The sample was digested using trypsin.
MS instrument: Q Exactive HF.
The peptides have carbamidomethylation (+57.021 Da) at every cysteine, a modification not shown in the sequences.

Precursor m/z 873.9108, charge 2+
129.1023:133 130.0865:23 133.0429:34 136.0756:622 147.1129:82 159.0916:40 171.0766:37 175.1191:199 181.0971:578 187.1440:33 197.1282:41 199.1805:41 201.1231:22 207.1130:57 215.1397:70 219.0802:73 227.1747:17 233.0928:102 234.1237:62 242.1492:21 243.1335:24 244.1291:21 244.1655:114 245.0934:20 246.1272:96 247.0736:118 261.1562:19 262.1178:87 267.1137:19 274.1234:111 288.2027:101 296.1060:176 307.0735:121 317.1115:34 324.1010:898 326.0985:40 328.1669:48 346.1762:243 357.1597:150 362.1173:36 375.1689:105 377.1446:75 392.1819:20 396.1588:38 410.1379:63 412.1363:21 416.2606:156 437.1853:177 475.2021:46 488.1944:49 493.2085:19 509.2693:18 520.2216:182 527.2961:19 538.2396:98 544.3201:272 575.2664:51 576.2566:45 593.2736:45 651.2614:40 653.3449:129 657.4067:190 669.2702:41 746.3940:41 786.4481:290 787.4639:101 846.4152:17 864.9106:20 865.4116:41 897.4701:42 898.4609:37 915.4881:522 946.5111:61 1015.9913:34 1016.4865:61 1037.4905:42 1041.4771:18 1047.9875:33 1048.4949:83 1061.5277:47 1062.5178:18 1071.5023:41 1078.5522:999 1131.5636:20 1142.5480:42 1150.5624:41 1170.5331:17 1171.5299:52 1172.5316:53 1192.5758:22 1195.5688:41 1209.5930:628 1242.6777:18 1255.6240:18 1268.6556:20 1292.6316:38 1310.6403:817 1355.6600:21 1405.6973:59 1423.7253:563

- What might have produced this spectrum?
  YCLTMYEEIQQLR, almost certain, 99%

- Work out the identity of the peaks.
  133.0429 → Imm-C(cam)
136.0756 → Imm-Y
175.1191 → y1
187.1440 → internal LT-CO
197.1282 → internal LT-H2O
215.1397 → internal LT
242.1492 → internal IQ
243.1335 → internal EI
246.1272 → internal CL-CO
274.1234 → internal CL
288.2027 → y2
296.1060 → a2
324.1010 → b2
357.1597 → internal CLT-H2O
375.1689 → internal CLT
396.1588 → internal TMY
416.2606 → y3
437.1853 → b3
520.2216 → b4-H2O
527.2961 → y4-NH3
544.3201 → y4
651.2614 → b5-H2O
657.4067 → y5
669.2702 → b5
786.4481 → y6
864.9106 → prec-H2O++
865.4116 → prec-H2O++ isotope
897.4701 → y7-H2O
898.4609 → y7-NH3
915.4881 → y7
1061.5277 → y8-NH3
1078.5522 → y8
1192.5758 → y9-NH3
1209.5930 → y9
1292.6316 → y10-H2O
1310.6403 → y10
1423.7253 → y11

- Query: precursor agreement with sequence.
  We calculate m/z 873.9131, so the error is -2.6 ppm.

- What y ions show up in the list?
  y1, y2, y3, y4, y5, y6, y7, y8, y9, y10 and y11.

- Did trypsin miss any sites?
  No site was missed.